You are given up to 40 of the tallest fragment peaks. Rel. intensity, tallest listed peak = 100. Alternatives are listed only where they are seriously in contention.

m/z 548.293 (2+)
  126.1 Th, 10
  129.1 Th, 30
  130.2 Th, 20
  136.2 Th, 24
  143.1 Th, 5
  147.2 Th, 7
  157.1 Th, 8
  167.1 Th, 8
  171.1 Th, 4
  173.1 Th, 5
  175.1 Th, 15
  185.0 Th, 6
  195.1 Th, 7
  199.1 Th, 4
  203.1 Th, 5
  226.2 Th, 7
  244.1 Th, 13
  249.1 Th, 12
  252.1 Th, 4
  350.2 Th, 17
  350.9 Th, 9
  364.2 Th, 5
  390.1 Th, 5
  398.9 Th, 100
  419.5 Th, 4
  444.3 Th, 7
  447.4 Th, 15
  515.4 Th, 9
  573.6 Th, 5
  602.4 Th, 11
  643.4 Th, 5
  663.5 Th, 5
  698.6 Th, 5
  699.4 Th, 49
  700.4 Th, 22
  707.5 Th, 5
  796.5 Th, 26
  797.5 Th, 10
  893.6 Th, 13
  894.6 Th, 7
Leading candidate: TTPPPSAPTAR
P(correct): 0.99
PTMs: none
Formula: C47H78N14O16
Monoisotopic mass: 1094.5720 Da
Share of listed intensity explained: 63%
Bonds covered: 6 of 10
Source protein: Rho GTPase-activating protein 21 (Arhgap21, A0A8I6GDA1)
Species: Rattus norvegicus
Stretches of unproven order: P8-R11
Fragment matches: 157.1 is y1-H2O+ | 175.1 is a2+ or y1+ | 185.0 is b2-H2O+ | 203.1 is b2+ | 249.1 is y5-H2O++ | 350.2 is y7++ | 398.9 is y8++ | 444.3 is y4+ | 447.4 is y9++ | 515.4 is y5+ | 602.4 is y6+ | 699.4 is y7+ | 700.4 is y7+ M+1 | 796.5 is y8+ | 797.5 is y8+ M+1 | 893.6 is y9+ | 894.6 is y9+ M+1

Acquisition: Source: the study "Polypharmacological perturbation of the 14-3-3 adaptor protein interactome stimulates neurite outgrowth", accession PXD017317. This sample is of Rattus norvegicus origin. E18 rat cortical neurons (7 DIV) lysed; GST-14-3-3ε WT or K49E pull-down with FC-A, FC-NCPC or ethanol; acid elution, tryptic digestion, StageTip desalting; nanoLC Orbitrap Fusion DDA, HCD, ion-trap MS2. The sample: material: cortical neuron lysate; time: 7 days in vitro; extract: GST-14-3-3 epsilon pull-down. Digestion: trypsin. Recorded on Orbitrap Fusion. Fragment m/z values are accurate only to about 0.5.